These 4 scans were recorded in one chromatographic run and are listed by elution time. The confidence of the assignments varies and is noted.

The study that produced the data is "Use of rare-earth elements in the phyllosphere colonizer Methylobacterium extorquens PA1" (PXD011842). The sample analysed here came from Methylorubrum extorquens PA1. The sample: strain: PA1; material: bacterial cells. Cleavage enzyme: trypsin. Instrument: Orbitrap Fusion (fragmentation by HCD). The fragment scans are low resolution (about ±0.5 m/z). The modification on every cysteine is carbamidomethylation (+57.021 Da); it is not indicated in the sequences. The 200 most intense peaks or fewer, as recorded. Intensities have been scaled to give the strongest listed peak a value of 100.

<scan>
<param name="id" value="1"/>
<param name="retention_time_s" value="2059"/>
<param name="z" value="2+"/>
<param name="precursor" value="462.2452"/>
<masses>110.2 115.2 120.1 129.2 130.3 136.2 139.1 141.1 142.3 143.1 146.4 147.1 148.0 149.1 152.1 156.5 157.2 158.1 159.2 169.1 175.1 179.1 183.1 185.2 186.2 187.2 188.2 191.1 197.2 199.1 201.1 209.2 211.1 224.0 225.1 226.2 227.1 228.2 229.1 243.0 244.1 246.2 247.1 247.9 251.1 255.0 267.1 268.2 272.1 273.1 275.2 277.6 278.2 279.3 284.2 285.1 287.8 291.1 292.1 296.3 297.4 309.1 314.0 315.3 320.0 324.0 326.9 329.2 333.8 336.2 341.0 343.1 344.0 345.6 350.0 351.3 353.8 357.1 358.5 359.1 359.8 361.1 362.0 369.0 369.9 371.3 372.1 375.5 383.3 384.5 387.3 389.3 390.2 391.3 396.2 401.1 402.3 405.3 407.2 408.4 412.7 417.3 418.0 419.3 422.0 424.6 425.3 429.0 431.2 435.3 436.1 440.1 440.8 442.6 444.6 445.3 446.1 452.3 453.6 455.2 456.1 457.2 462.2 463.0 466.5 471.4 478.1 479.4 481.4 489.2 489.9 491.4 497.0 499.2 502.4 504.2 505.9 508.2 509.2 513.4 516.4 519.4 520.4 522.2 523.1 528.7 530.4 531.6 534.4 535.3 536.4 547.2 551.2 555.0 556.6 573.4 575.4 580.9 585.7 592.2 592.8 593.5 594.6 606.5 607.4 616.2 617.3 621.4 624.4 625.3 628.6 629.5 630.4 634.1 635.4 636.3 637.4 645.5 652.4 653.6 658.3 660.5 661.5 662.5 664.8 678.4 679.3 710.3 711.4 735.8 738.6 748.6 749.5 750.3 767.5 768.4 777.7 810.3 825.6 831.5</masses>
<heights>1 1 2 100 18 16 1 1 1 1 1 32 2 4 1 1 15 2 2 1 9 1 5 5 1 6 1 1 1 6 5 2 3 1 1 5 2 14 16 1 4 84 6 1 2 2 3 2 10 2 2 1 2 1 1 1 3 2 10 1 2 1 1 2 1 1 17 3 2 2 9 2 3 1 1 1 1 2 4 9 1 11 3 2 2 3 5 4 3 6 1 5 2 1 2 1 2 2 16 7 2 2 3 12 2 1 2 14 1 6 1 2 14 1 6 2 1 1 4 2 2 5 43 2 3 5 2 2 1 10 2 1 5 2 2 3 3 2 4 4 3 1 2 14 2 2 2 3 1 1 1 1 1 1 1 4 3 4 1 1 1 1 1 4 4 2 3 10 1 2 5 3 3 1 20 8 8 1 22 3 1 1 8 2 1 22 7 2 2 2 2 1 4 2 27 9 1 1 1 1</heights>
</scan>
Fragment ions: -
Putative IDs: unassigned
Precursor neutral mass: 922.476 Da

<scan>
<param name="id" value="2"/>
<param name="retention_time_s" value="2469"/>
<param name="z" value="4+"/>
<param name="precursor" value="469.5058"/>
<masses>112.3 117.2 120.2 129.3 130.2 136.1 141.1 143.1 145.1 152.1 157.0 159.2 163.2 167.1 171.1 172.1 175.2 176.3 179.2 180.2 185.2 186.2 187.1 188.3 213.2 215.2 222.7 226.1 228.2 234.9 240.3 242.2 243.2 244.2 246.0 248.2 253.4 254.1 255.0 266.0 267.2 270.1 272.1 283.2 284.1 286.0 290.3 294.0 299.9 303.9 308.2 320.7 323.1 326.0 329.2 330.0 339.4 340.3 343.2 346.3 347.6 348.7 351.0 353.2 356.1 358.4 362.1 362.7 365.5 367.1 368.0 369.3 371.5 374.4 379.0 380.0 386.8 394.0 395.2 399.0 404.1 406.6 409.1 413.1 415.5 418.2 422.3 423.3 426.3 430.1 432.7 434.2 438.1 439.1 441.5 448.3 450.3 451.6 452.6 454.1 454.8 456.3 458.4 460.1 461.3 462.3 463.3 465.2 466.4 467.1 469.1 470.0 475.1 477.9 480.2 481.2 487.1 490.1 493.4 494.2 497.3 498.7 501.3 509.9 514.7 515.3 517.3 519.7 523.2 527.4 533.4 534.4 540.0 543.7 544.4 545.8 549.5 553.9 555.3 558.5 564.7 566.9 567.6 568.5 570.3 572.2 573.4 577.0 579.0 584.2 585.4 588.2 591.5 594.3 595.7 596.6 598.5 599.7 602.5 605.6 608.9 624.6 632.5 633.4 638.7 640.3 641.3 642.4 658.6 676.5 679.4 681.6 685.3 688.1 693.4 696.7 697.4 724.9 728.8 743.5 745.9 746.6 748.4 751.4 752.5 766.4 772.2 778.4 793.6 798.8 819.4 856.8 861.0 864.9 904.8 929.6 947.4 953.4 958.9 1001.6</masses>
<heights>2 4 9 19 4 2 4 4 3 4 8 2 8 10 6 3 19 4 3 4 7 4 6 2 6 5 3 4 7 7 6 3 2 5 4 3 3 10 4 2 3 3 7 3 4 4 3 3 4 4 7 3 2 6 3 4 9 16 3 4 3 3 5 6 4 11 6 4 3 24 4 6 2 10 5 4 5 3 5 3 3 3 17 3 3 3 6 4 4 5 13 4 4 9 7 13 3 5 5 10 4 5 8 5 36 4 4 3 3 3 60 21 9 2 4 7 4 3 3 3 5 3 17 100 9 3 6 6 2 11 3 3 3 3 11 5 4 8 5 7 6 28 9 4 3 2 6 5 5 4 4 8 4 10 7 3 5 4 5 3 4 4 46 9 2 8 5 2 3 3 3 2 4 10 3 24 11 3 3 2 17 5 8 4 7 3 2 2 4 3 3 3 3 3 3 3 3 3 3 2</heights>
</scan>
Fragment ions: 175.2 y1 | 454.1 y4 | 461.3 y8^2 | 509.9 y9^2 | 340.3 y9^3 | 632.5 y11^2 | 696.7 y12^2 | 745.9 y13^2 | 588.2 y16^3 | 171.1 b2 | 254.1 b3-H2O | 594.3 b6-H2O | 157.0 y1-H2O or y2^2 | 566.9 y10^2 or b11-H2O^2
Putative IDs:
#1 LGTLVQMNPPVRDAAHR, secure, 99%
Bonds covered: 9 of 16
Precursor neutral mass: 1873.994 Da

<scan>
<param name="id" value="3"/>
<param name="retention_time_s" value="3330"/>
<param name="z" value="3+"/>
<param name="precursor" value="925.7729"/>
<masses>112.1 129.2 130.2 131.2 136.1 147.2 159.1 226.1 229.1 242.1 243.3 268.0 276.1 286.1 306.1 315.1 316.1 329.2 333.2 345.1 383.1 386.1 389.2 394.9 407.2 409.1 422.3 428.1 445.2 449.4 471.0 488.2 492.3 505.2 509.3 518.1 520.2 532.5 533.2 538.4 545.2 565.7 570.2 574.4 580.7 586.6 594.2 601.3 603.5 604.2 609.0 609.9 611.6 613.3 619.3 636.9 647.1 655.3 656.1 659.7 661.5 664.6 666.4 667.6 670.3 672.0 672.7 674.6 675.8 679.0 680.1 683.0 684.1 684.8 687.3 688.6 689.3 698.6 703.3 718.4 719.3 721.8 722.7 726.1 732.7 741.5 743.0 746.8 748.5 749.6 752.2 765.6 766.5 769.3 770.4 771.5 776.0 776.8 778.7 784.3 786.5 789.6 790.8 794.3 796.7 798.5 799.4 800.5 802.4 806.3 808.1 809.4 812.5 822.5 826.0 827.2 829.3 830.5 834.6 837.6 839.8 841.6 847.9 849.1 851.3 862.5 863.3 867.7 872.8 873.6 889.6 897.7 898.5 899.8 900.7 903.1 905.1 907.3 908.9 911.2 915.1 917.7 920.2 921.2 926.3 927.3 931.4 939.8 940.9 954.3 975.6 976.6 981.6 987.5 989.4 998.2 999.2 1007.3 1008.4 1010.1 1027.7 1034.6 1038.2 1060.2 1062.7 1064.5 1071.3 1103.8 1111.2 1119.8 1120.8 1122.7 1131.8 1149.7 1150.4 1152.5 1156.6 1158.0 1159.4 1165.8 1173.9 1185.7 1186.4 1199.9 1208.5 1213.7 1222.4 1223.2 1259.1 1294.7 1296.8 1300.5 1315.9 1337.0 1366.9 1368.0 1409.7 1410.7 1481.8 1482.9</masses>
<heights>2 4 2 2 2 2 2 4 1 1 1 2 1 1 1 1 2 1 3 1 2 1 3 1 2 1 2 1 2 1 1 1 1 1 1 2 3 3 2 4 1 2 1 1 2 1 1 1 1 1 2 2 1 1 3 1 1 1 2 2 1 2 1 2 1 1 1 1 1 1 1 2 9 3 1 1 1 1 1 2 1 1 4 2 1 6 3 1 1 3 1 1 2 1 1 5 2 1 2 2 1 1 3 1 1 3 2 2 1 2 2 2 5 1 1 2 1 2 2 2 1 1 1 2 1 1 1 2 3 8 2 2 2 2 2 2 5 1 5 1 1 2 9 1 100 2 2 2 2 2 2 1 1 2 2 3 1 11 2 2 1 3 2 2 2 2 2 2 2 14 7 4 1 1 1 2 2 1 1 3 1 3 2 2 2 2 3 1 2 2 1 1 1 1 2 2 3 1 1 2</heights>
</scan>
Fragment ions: -
Putative IDs: unassigned
Precursor neutral mass: 2774.297 Da

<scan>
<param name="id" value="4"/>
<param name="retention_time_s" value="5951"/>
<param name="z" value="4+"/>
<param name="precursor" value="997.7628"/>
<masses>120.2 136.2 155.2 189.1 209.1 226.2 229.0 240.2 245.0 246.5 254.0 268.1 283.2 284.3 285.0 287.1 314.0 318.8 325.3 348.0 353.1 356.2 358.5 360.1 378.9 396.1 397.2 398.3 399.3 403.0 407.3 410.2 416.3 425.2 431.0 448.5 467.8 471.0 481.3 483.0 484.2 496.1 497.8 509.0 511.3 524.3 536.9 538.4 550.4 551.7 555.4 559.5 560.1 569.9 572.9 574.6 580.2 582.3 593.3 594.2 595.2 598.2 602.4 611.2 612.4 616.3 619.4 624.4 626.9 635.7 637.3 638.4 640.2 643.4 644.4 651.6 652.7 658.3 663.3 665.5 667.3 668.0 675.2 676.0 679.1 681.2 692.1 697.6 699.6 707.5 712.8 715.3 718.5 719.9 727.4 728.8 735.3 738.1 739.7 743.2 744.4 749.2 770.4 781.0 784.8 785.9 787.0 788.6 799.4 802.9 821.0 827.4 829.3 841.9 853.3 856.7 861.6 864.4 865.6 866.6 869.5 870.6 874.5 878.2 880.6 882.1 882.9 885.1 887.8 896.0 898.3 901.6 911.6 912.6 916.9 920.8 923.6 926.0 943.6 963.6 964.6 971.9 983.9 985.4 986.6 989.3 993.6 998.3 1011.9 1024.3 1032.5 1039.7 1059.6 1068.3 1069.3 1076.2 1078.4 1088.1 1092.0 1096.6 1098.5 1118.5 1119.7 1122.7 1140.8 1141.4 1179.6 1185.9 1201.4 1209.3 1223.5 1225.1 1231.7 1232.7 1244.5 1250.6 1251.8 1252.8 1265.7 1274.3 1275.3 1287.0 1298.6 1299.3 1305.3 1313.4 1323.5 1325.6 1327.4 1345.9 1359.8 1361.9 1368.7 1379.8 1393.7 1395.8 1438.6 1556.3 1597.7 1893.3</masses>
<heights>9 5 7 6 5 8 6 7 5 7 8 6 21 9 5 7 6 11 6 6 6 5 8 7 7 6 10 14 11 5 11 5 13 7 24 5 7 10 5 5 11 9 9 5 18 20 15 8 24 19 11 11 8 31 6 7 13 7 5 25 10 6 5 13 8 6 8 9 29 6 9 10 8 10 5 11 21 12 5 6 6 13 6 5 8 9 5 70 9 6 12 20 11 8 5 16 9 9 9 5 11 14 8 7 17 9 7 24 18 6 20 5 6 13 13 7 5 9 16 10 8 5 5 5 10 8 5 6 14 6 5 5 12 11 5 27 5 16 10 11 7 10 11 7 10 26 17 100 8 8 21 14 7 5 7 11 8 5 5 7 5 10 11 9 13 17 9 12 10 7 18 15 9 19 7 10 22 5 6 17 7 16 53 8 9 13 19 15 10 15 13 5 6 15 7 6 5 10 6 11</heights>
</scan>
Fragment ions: 550.4 y6 | 865.6 y9 | 483.0 y10^2 | 1393.7 y14 | 697.6 y14^2 | 827.4 y16^2 | 989.3 y19^2 | 1039.7 y20^2 | 1274.3 y25^2 | 314.0 b3 | 524.3 b9^2 | 1118.5 b10 | 1231.7 b11 | 1597.7 b15 | 1298.6 b24^2 | 120.2 imm. F | 866.6 y9 isotope
Putative IDs:
#1 LAEFRVSEDALIPVGAEITADHFIPGQFVDVTGTSTGK, favoured, 65%
#2 none of these, outside chance, 35%
Precursor neutral mass: 3987.022 Da